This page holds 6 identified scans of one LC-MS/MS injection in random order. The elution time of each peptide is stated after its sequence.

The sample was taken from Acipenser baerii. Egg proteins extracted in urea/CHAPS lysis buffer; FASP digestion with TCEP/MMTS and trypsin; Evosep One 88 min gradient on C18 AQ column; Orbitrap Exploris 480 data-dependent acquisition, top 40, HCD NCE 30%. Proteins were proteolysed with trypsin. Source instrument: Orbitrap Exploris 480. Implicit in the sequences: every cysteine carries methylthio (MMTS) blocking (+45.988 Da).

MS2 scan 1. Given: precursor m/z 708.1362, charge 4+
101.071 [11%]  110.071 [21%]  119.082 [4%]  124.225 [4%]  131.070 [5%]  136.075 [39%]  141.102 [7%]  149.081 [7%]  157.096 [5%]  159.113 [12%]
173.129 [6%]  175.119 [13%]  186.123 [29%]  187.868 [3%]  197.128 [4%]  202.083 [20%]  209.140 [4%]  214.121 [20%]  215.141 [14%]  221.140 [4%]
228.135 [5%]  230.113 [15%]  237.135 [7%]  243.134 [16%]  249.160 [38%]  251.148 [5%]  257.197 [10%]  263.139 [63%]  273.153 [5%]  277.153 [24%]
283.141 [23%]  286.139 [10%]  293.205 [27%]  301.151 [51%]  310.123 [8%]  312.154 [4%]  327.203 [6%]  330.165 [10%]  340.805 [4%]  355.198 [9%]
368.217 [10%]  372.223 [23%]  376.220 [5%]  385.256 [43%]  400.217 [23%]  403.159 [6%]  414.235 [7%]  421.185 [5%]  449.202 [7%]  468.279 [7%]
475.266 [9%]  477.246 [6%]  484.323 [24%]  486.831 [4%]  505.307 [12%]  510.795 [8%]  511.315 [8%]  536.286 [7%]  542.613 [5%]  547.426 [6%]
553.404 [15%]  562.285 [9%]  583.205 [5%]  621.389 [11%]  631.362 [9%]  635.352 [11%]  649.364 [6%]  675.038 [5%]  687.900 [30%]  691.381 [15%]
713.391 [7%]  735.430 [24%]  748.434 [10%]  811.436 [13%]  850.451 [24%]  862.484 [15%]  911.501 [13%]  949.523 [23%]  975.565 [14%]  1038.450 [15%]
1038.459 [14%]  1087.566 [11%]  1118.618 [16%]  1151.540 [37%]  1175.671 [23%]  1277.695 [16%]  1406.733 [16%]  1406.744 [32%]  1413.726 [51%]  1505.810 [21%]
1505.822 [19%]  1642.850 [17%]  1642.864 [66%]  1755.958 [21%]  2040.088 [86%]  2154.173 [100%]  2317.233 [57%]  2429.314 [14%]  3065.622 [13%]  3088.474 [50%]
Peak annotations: 2154.173 y20; 1642.864 y15; 2317.233 y21; 301.151 b3; 385.256 y3; 136.075 imm. Y; 850.451 y7; 735.430 y6; 484.323 y4; 283.141 b3-H2O; 372.223 a4; 400.217 b4; 949.523 y8; 110.071 imm. H; 1755.958 y16; 1505.810 y14; 1277.695 y12; 1406.733 y13; 175.119 y1; 159.113 a2; 621.389 y5; 368.217 y6++; 286.139 int(LGD); 475.266 y8++; 449.202 int(YLGD); 414.235 int(SNVI); 327.203 int(NVI); 273.153 a3
Interpretation: VSNVIYLGDILHVEASVAVDNHVPLR, probability 99%
RT (min): 81.4

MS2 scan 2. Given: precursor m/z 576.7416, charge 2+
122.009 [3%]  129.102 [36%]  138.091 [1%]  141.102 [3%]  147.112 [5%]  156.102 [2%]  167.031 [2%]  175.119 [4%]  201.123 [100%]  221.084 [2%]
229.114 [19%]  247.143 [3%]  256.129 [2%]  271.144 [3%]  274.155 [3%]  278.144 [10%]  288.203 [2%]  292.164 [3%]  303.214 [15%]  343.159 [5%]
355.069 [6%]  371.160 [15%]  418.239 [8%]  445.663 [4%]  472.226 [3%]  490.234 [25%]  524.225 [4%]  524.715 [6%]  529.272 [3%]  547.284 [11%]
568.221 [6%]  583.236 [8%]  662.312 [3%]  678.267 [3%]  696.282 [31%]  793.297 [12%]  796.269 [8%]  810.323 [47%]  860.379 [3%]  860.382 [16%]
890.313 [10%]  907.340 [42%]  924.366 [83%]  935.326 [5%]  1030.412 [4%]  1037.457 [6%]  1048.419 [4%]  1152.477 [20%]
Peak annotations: 201.123 a2; 924.366 y7; 810.323 y6; 907.340 y7-NH3; 129.102 y1-H2O; 696.282 y5; 1152.477 prec; 229.114 b2; 303.214 y2; 793.297 y6-NH3; 547.284 y4; 418.239 y3; 1037.457 y8; 568.221 prec-NH3++; 343.159 b3; 147.112 y1; 529.272 y4-H2O; 678.267 y5-H2O
Interpretation: DLNNCEDRK, probability 99%
RT (min): 10.8

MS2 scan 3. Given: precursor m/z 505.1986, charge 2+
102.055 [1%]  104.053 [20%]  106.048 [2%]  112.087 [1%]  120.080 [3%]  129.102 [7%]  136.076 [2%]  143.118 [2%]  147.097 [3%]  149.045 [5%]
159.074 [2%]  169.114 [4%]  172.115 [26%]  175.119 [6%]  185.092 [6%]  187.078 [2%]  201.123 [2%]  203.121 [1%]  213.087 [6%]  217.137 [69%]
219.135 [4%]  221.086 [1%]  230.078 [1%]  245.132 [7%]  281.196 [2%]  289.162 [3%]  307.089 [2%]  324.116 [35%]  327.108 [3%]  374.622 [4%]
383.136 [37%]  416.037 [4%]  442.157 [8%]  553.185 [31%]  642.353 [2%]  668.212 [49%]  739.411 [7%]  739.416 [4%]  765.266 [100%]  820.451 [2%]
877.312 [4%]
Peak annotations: 765.266 y6; 217.137 a2; 668.212 y5; 383.136 y6++; 324.116 y2; 553.185 y4; 104.053 imm. M; 442.157 int(PDND); 245.132 b2; 185.092 int(PD-CO); 213.087 int(PD); 175.119 y1; 374.622 y6-NH3++; 307.089 y2-NH3; 112.087 imm. R-NH3; 230.078 int(DN)
Interpretation: MLPDNDCR, probability 99%
RT (min): 25.8

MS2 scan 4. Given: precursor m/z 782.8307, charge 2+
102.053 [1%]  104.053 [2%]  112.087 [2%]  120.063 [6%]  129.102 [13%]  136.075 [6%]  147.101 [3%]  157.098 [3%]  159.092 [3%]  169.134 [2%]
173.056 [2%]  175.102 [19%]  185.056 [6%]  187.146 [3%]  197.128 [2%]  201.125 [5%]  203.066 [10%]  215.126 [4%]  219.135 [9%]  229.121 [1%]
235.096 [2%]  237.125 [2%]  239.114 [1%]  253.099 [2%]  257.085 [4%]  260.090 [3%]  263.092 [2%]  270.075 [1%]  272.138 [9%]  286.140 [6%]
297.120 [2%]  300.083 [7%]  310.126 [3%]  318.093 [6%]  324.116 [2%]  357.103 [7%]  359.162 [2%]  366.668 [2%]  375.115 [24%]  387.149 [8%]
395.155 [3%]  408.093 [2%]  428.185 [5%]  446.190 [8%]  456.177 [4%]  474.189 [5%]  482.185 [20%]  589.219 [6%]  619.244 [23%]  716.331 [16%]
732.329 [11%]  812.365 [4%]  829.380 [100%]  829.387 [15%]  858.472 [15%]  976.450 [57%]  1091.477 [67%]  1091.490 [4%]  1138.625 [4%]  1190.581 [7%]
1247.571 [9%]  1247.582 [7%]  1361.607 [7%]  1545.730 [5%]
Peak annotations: 829.380 y7; 1091.477 y9; 976.450 y8; 375.115 b4; 619.244 y5; 482.185 y4; 129.102 int(GV-CO); 732.329 y6; 203.066 b2; 1247.571 y11; 387.149 int(DGVD); 446.190 a5; 300.083 b3-H2O; 357.103 b4-H2O; 185.056 b2-H2O; 318.093 b3; 474.189 b5; 456.177 b5-H2O; 395.155 y3; 157.098 int(GV); 260.090 int(SDG); 324.116 y2; 112.087 imm. R-NH3; 173.056 int(DG)
Interpretation: DSDGVDFPLHSACR, probability 99%
RT (min): 48.6

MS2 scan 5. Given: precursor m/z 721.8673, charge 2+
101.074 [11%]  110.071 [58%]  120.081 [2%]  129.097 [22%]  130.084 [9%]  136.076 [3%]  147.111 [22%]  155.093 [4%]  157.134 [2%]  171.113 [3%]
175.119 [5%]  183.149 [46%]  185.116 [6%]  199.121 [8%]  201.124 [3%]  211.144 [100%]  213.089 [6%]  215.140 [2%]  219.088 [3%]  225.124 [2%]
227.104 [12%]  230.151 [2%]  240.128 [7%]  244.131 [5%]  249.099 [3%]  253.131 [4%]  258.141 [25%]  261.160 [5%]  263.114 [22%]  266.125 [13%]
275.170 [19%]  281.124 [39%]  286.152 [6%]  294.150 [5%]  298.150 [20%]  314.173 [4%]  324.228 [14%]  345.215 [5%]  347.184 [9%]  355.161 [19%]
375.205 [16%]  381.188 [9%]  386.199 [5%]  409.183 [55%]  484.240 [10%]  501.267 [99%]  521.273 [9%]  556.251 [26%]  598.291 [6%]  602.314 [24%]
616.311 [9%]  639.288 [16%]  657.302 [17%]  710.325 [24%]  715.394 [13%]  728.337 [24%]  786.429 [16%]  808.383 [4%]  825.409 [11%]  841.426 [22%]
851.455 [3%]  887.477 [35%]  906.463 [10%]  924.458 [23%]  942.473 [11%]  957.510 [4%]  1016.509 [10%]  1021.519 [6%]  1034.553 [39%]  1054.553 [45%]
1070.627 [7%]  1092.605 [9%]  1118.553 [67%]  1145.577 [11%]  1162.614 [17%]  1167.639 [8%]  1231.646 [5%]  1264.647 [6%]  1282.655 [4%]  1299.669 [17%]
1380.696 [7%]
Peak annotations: 501.267 y4; 110.071 imm. H; 409.183 b3; 281.124 b2; 1034.553 y9; 887.477 y8; 556.251 b4; 258.141 y2-NH3; 710.325 b6-H2O; 602.314 y5; 728.337 b6; 924.458 b8-H2O; 263.114 b2-H2O; 841.426 b7; 147.111 y1; 275.170 y2; 355.161 int(PEQ); 1299.669 y11; 657.302 b5; 1162.614 y10; 639.288 b5-H2O; 786.429 y7; 715.394 y6; 266.125 int(HQ); 227.104 int(PE); 1145.577 y10-NH3; 942.473 b8; 484.240 y4-NH3; 381.188 a3; 130.084 y1-NH3; 1021.519 b9-H2O; 386.199 y3-H2O; 1282.655 y11-NH3; 253.131 a2; 120.081 imm. F; 215.140 int(LT)
Interpretation: (+42.01)-THQFTALTPEQK, probability 99%
RT (min): 34.6

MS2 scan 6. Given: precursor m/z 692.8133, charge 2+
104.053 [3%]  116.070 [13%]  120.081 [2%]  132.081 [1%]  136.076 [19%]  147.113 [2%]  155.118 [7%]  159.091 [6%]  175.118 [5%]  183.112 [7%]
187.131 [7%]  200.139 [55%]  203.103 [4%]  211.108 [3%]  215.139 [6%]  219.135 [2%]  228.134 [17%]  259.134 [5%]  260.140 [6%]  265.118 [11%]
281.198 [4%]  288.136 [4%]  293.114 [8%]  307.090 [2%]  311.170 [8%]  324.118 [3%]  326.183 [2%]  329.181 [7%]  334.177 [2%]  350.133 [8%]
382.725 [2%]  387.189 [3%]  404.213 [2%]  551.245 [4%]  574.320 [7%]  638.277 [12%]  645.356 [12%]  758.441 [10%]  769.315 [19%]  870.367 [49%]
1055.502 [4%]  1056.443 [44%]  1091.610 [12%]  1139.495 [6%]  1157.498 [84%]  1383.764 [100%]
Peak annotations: 1157.498 y9; 200.139 a2; 870.367 y7; 1056.443 y8; 769.315 y6; 228.134 b2; 638.277 y5; 311.170 b3-H2O; 329.181 b3; 215.139 int(IT); 159.091 imm. W; 260.140 int(TW-CO); 1139.495 y9-H2O; 175.118 y1; 288.136 int(TW); 551.245 y4; 324.118 y2; 104.053 imm. M; 211.108 b2-NH3; 307.090 y2-NH3
Interpretation: NITWTMSNLCR, probability 99%
RT (min): 73.5